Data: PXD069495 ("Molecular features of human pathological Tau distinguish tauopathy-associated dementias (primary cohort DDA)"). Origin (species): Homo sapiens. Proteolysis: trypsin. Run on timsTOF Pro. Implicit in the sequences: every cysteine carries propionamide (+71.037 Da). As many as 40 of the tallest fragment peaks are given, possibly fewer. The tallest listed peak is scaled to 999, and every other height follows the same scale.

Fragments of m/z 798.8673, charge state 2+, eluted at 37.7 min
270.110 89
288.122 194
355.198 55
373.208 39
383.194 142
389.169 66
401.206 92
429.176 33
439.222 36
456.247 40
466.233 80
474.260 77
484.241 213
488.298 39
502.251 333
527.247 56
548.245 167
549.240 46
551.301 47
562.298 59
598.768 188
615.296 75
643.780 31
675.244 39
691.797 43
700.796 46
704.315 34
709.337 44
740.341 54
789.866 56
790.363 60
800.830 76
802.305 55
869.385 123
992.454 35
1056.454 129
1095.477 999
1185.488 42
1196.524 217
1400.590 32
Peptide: none found